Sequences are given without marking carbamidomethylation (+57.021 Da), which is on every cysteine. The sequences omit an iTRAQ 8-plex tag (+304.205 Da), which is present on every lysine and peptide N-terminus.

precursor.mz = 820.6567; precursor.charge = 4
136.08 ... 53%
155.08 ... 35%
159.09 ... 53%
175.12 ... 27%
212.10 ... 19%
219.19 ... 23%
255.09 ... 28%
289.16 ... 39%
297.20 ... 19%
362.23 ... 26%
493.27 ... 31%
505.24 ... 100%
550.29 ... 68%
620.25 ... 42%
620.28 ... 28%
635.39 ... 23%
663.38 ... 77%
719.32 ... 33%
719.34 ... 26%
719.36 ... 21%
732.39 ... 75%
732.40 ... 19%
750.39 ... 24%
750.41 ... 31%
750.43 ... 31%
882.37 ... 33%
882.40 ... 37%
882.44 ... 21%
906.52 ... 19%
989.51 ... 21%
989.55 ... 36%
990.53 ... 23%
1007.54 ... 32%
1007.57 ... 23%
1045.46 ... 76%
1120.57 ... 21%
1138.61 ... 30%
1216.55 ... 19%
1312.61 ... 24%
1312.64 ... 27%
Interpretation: GMGLSVGTMIAGWDETGPGLYYVDSEGGR [90%]
Formula: C136[13C]7H219N36[15N]O47S2
Precursor mass error: +13.6 ppm
Matched intensity: 55%
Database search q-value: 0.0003
Fragment annotation: immonium W at 159.09, GPG internal at 212.10, y3 at 289.16, b2 at 493.27, y5 at 505.24, b3 at 550.29, y6 at 620.25, b4 at 663.38, y7 at 719.34, b5-H2O at 732.40, b5 at 750.41, y8 at 882.40, b8-H2O at 989.55, b8 at 1007.54, y9 at 1045.46, b9-H2O at 1120.57, b9 at 1138.61, y12 at 1312.61

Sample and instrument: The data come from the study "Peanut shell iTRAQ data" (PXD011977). Species of origin: Arachis hypogaea. Sample conditions: run type: fraction series; material: shell; extract: high-pH reversed-phase peptide fraction; itraq channels: mixed treatment conditions. Digested with trypsin. Note that the instrument was TripleTOF 5600.